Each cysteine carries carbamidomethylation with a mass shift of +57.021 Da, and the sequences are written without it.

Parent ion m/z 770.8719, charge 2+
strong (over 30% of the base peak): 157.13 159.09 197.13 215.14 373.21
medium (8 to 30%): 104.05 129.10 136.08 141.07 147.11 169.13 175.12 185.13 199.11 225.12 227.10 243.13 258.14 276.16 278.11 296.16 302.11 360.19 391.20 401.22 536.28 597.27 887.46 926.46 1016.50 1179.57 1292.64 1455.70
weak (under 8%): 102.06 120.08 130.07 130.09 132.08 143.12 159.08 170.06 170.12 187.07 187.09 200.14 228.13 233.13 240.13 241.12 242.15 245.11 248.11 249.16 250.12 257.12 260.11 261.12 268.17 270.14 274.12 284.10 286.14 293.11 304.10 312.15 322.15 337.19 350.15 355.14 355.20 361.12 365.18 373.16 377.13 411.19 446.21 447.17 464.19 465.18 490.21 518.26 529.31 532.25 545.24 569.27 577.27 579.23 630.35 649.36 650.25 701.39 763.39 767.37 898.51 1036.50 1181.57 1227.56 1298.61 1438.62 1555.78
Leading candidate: ELADWYNLYPEK
Assignment confidence: 0.99
PTMs: none
Formula: C73H101N15O22
Calculated mass: 1539.7246 Da
Share of listed intensity explained: 61%
Cleavages seen: 9 of 11
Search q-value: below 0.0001
Peak annotations:
* 373.21 = y(3)
* 215.14 = a(2)
* 159.09 = W immonium
* 136.08 = Y immonium
* 536.28 = y(4)
* 227.10 = internal PE
* 243.13 = b(2)
* 147.11 = y(1)
* 129.10 = y(1)-H2O
* 278.11 = internal YN
* 199.11 = internal PE-CO
* 391.20 = internal YNL
* 276.16 = y(2)
* 258.14 = y(2)-H2O
* 302.11 = internal DW
* 225.12 = b(2)-H2O
* 926.46 = y(7)
* 597.27 = b(5)-H2O
* 296.16 = b(3)-H2O
* 102.06 = a(1)
* 411.19 = b(4)-H2O
* 187.07 = internal AD
* 763.39 = y(6)
* 130.09 = y(1)-NH3
* 274.12 = internal DW-CO
* 464.19 = internal WYN
* 355.20 = y(3)-H2O
* 350.15 = internal WY
* 228.13 = internal NL
* 200.14 = internal NL-CO
* 322.15 = internal WY-CO
* 1298.61 = y(10)
* 261.12 = internal YP
* 649.36 = y(5)
* 233.13 = internal YP-CO
* 518.26 = y(4)-H2O
* 250.12 = internal YN-CO
* 1227.56 = y(9)
Another precursor seems to contribute: AIGDMGIPVYLYEDAATKPER (3+, m/z 770.39): y(1) 175.12, b(2) 185.13, b(3) 242.15, y(3) 401.22, y(4) 529.31, b(6) 545.24, y(5) 630.35, y(6) 701.39, y(8) 887.46, y(9) 1016.50, y(10) 1179.57, y(11) 1292.64

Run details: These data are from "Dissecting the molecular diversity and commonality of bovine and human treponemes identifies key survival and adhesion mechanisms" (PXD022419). The sample: material: cell pellet. Digestion protease: trypsin. The instrument in this experiment was Q Exactive.